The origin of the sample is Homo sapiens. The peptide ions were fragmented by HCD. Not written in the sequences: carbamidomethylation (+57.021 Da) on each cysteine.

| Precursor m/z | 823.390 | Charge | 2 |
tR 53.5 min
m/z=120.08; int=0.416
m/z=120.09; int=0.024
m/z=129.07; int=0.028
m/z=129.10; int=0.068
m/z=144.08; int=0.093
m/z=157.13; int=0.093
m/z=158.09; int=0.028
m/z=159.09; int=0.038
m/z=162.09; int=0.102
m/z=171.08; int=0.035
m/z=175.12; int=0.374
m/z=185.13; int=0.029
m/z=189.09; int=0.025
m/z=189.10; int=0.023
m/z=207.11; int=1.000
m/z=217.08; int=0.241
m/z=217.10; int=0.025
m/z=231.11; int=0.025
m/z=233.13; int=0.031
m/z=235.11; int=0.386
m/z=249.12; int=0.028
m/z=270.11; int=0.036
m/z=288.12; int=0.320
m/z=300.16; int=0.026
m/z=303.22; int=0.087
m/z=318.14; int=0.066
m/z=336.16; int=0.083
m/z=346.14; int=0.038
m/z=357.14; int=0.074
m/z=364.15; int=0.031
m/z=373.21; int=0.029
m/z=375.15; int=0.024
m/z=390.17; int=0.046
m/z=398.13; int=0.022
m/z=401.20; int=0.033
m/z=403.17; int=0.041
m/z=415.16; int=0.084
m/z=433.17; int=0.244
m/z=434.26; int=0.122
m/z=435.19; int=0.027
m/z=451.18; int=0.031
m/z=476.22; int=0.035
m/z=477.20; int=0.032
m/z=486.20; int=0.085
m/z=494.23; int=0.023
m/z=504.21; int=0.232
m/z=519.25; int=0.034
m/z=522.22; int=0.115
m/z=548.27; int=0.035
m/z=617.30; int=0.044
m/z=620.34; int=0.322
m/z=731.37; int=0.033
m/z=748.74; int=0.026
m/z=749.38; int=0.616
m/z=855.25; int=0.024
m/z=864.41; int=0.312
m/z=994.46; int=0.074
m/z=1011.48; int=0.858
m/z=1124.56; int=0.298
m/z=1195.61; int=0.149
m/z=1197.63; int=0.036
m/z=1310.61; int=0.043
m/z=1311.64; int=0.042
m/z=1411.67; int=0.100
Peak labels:
imm(F)	120.08
internal AI-CO	157.13
y1-NH3	158.09
imm(W)	159.09
y1	175.12
internal AI	185.13
internal TD-CO	189.09
a2	207.11
internal TD	217.08
b2-H2O	217.10
internal FT-H2O	231.11
b2	235.11
internal FT	249.12
internal TDA-H2O	270.11
internal TDA	288.12
y2	303.22
b3-H2O	318.14
b3	336.16
internal FTD-H2O	346.14
internal FTD	364.15
internal TDAI	401.20
b4-H2O	433.17
y3	434.26
b4	451.18
b5-H2O	504.21
b5	522.22
b6-H2O	617.30
y4	620.34
y5-H2O	731.37
y5	749.38
y6	864.41
y7	1011.48
y8	1124.56
y10	1310.61
y11	1411.67
Putative peptide: SFTDAIFDEWMKR
Assignment confidence: near certain, 99%
Molecular formula: C75H108N18O22S
Bond coverage: 11 of 12
Neutral mass: 1644.765 Da
Residues the ladder does not order: S1-F2